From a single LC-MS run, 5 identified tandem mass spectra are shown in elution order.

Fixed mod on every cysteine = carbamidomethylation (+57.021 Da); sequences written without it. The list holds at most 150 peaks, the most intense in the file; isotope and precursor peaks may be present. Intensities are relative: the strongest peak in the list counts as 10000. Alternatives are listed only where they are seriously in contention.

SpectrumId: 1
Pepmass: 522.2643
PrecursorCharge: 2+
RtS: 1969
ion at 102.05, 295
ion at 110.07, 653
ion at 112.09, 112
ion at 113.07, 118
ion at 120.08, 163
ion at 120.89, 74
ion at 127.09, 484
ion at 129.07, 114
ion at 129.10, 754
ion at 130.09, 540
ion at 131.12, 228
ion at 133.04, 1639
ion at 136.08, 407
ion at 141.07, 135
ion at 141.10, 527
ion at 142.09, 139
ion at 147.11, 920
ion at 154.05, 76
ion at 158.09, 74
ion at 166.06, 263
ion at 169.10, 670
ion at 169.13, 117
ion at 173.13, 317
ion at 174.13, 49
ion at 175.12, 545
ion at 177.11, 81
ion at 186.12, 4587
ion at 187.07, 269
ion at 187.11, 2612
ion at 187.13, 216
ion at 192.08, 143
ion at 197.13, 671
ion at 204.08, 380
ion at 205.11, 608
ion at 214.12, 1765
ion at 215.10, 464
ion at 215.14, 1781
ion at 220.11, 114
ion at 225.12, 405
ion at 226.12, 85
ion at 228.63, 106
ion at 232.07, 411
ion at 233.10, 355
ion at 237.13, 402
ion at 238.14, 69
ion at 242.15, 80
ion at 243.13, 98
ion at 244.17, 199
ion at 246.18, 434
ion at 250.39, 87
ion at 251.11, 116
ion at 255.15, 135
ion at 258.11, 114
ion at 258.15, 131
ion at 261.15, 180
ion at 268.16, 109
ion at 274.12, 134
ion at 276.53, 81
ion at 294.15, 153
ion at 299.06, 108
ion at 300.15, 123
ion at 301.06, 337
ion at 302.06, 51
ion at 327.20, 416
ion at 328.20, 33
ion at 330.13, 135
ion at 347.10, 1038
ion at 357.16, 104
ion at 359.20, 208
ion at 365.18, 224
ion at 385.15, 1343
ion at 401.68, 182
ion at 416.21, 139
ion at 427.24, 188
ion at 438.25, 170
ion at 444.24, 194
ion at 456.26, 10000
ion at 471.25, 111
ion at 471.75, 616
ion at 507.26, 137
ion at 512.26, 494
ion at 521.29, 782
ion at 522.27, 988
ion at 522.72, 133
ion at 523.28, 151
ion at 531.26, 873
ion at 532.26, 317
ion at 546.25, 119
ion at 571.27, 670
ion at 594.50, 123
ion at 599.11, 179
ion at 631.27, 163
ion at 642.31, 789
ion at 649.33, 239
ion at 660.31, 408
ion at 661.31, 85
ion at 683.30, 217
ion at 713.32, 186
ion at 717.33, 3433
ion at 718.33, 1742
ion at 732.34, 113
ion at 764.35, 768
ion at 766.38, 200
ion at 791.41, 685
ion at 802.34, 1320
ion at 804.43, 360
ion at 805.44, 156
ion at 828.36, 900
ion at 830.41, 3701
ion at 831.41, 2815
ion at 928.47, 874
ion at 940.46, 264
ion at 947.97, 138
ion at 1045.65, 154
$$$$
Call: NVLGEGNANR
Posterior probability: 0.98
Precursor mass error: -1.5 ppm
Peak identities:
- immonium E, 102.05
- immonium R-17, 112.09
- y1-17, 158.09
- y1, 175.12
- a2, 186.12
- a2+i, 187.13
- b2, 214.12
- int. LGE, 300.15
- b3, 327.20
- b3+i, 328.20
- precursor^2, 522.27
- y5, 531.26
- y5+i, 532.26
- y6, 660.31
- y6+i, 661.31
- y7, 717.33
- y7+i, 718.33
- y8, 830.41
- y8+i, 831.41

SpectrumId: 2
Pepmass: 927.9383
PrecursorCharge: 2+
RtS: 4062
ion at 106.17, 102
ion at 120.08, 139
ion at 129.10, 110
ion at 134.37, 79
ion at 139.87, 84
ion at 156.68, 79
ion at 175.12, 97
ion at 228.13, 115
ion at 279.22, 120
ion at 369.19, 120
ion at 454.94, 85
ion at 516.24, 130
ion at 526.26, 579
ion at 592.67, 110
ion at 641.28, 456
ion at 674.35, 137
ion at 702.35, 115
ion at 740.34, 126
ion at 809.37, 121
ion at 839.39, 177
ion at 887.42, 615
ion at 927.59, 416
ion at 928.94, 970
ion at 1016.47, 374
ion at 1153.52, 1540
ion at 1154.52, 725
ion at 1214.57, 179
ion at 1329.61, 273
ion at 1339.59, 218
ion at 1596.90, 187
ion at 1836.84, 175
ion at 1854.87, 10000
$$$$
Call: [Gln->pyro-Glu]-QKFESVHEFVDYTSR
Posterior probability: 0.99
Precursor mass error: +2.0 ppm
Peak identities:
- immonium F, 120.08
- y1, 175.12
- b3-18, 369.19
- b4, 516.24
- y4, 526.26
- y5, 641.28
- b6, 702.35
- y6, 740.34
- b7, 839.39
- y7, 887.42
- y8, 1016.47
- y9, 1153.52
- y9+i, 1154.52
- b10, 1214.57
- b11, 1329.61
- precursor, 1854.87

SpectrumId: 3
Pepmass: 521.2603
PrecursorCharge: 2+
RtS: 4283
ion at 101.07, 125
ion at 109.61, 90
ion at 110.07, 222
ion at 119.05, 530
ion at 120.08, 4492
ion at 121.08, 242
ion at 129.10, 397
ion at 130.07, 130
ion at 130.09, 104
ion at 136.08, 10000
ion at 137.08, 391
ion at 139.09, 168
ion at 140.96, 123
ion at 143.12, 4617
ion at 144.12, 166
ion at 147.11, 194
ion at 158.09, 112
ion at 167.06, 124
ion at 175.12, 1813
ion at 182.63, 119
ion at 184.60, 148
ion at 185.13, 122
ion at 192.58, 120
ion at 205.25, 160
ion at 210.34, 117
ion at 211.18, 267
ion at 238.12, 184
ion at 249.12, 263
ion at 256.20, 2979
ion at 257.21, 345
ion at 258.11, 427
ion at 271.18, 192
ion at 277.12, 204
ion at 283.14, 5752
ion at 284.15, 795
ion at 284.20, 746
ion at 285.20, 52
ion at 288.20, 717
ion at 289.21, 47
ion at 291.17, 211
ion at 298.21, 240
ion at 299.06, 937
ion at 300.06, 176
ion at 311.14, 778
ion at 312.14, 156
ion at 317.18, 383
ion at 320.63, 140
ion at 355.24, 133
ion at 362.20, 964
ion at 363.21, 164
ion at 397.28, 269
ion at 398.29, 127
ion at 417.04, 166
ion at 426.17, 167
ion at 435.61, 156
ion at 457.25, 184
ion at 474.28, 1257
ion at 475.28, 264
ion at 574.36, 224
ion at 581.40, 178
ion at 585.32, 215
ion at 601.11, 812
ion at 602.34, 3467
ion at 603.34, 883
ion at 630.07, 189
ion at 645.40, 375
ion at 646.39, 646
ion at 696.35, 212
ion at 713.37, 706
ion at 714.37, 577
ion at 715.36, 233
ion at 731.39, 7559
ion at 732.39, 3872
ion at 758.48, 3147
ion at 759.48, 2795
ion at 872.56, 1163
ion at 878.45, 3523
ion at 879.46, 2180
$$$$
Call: YFEQWLR
Posterior probability: 0.99
Precursor mass error: -1.8 ppm
Peak identities:
- immonium Q, 101.07
- immonium F, 120.08
- immonium F+i, 121.08
- immonium Y, 136.08
- immonium Y+i, 137.08
- y1-17, 158.09
- y1, 175.12
- int. FE-28, 249.12
- int. EQ, 258.11
- y2-17, 271.18
- int. FE, 277.12
- a2, 283.14
- a2+i, 284.15
- y2, 288.20
- y2+i, 289.21
- b2, 311.14
- b2+i, 312.14
- y3-17, 457.25
- y3, 474.28
- y3+i, 475.28
- y4-17, 585.32
- y4, 602.34
- y4+i, 603.34
- y5-18, 713.37
- y5-18+i, 714.37
- y5, 731.39
- y5+i, 732.39
- y6, 878.45
- y6+i, 879.46

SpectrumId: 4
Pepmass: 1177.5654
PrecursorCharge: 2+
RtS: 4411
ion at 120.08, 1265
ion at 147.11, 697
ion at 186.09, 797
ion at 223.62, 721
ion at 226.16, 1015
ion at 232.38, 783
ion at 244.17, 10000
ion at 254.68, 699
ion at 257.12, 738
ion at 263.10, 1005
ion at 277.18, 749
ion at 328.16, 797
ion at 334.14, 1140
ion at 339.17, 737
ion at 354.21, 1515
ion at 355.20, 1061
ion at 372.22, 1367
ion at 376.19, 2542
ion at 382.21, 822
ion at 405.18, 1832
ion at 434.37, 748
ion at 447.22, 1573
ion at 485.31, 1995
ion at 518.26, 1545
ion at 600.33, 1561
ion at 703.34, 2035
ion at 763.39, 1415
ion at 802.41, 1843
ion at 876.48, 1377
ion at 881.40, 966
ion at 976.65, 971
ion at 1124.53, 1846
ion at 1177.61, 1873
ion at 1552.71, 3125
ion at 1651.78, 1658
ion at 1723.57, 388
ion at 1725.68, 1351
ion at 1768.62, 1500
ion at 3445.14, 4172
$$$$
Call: LDFAAGQVGEM[Oxidation]QTNLYDLQPK
Posterior probability: 0.99
Precursor mass error: -4.1 ppm
Peak identities:
- immonium F, 120.08
- y1, 147.11
- int. GQ, 186.09
- y2-18, 226.16
- y2, 244.17
- int. AGQ, 257.12
- int. DF, 263.10
- int. AAGQ, 328.16
- int. DFA, 334.14
- y3-18, 354.21
- y3-17, 355.20
- y3, 372.22
- b3, 376.19
- int. DFAA, 405.18
- b4, 447.22
- y4, 485.31
- b5, 518.26
- y5, 600.33
- b7, 703.34
- y6, 763.39
- b8, 802.41
- y7, 876.48
- y13, 1552.71
- y14, 1651.78

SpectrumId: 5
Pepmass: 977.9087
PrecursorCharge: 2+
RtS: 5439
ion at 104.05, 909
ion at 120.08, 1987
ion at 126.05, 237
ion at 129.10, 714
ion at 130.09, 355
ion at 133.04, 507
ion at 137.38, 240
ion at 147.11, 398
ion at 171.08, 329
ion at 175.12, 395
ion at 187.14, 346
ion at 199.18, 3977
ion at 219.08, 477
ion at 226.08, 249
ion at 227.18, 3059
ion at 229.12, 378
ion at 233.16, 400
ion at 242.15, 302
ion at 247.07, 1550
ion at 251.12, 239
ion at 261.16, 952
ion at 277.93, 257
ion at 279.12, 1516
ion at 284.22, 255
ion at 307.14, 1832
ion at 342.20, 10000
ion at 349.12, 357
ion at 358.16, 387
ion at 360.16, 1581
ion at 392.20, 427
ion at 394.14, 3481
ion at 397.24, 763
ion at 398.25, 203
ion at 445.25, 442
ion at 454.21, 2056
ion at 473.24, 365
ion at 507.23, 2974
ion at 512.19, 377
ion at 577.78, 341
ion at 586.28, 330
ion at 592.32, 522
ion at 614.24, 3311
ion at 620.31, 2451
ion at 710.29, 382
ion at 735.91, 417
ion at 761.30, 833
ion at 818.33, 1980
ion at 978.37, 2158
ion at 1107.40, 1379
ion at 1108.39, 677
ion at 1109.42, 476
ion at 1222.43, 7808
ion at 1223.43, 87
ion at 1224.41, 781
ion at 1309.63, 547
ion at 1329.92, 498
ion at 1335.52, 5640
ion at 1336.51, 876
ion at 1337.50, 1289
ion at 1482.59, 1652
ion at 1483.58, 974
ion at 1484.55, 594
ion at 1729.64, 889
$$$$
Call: ILDMFIDECGFCFCK
Posterior probability: 0.90
Precursor mass error: -5.4 ppm
Peak identities:
- immonium M, 104.05
- immonium F, 120.08
- y1-18, 129.10
- y1-17, 130.09
- immonium C(cam), 133.04
- y1, 147.11
- a2, 199.18
- int. DM-28, 219.08
- b2, 227.18
- int. LD, 229.12
- int. FI-28, 233.16
- int. DM, 247.07
- int. MF-28, 251.12
- int. FI, 261.16
- int. MF, 279.12
- y2, 307.14
- b3, 342.20
- int. IDE, 358.16
- int. LDM, 360.16
- int. MFI, 392.20
- int. DMF, 394.14
- a4, 445.25
- y3, 454.21
- b4, 473.24
- int. LDMF, 507.23
- a5, 592.32
- y4, 614.24
- b5, 620.31
- y5, 761.30
- y6, 818.33
- y8, 1107.40
- y8+i, 1108.39
- y9, 1222.43
- y9+i, 1223.43
- y10, 1335.52
- y10+i, 1336.51
- y11, 1482.59
- y11+i, 1483.58

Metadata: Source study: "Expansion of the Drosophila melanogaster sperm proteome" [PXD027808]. Taxon: Drosophila melanogaster. Proteomic analysis of sperm isolated from seminal vesicles of Drosophila melanogaster males to expand the sperm proteome. Sperm came from 7-day-old virgin and mated males, about 300 males pooled per replicate, with two biological replicates per condition planned. Sample details: strain: w1118; material: sperm from seminal vesicles; time: 7 days old; medium: cornmeal medium. The protein sample was treated with trypsin for digestion. Instrument | Q Exactive.